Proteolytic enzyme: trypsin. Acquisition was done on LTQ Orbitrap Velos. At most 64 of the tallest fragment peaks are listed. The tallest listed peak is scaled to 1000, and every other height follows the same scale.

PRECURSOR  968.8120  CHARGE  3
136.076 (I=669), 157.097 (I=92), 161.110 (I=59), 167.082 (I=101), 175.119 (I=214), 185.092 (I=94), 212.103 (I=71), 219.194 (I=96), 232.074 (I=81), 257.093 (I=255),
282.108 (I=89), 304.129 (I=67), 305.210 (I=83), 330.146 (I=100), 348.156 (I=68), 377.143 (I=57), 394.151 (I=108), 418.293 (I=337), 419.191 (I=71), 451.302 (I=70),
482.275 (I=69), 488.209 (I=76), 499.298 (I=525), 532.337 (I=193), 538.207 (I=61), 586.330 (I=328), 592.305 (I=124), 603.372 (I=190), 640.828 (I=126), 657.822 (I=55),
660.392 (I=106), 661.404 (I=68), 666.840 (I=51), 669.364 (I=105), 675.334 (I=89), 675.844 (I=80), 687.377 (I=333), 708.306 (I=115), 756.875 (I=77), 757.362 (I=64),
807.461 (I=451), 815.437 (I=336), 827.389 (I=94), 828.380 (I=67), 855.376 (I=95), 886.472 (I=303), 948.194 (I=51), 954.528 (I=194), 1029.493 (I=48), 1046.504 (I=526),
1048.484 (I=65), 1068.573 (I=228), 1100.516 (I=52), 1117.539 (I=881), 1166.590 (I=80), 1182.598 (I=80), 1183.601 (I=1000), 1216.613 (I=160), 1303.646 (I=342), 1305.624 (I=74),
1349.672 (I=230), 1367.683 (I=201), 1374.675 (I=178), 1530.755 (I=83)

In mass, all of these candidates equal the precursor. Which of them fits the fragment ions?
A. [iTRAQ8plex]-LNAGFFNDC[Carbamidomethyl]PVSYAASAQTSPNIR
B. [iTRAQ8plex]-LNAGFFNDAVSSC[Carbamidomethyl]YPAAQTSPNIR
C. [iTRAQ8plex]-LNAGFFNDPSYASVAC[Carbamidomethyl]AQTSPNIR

Answer C: [iTRAQ8plex]-LNAGFFNDPSYASVAC[Carbamidomethyl]AQTSPNIR.

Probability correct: 0.99
Fragment matches:
  136.076 imm(Y)
  157.097 PS-CO internal
  167.082 PS-H2O internal
  175.119 y1+
  185.092 PS internal
  212.103 PN internal
  232.074 AC[Carbamidomethyl] internal
  305.210 intact tag
  330.146 PSY-H2O internal
  348.156 PSY internal
  377.143 FND internal
  418.293 b1+
  419.191 PSYA internal
  482.275 y4-NH3+
  499.298 y4+
  532.337 b2+
  586.330 y5+
  603.372 b3+
  660.392 b4+
  669.364 y6-H2O+
  687.377 y6+
  807.461 b5+
  815.437 y7+
  886.472 y8+
  954.528 b6+
  1046.504 y9+
  1068.573 b7+
  1100.516 y10-NH3+
  1117.539 y10+
  1166.590 b8-NH3+
  1183.601 b8+
  1216.613 y11+
  1303.646 y12+
  1349.672 b10-H2O+
  1367.683 b10+
  1374.675 y13+
  1530.755 b11+